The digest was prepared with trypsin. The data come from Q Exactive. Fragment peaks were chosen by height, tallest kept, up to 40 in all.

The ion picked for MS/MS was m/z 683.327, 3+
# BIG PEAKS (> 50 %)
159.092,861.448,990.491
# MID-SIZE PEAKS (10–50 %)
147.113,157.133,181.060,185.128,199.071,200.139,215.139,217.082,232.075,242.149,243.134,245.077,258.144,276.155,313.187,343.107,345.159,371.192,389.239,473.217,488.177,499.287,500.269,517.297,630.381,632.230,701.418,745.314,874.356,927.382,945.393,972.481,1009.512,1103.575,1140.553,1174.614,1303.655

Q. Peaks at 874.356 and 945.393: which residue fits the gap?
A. A gap of 71.037 fits alanine (A), residue mass 71.037.

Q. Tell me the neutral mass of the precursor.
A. Taking the proton mass 1.00728 off the m/z and then multiplying by 3 gives 2046.959 Da.

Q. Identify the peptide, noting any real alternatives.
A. DEWGSGIEALEC[Carbamidomethyl]ALQLEK
Conf.: secure

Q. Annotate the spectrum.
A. Imm-W 159.092 | y7 861.448 | y8 990.491 | a2 217.082 | y6 701.418 | y5 630.381 | y4 517.297 | y3 389.239 | b2 245.077 | y1 147.113 | y2-H2O 258.144 | y9 1103.575 | y4-NH3 500.269 | y2 276.155 | int(IE) 243.134 | int(LQ) 242.149 | b9 945.393 | y4-H2O 499.287 | b8 874.356 | y10 1174.614 | y8-H2O 972.481 | b7 745.314 | y11 1303.655 | int(C[Carbamidomethyl]AL) 345.159 | int(AL-CO) 157.133 | b4 488.177 | int(QLE) 371.192 | int(ALQ) 313.187 | b6 632.230 | int(IE-CO) 215.139 | int(C[Carbamidomethyl]A) 232.075 | int(C[Carbamidomethyl]ALQ) 473.217 | int(AL) 185.128 | b9-H2O 927.382

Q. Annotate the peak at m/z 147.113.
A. Ion: y1. m/z: 147.113. Corresponds to the last residue (K), charge 1+.

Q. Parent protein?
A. Ferritin (LOC127351862, A0A8C4I394), residues 89 to 106.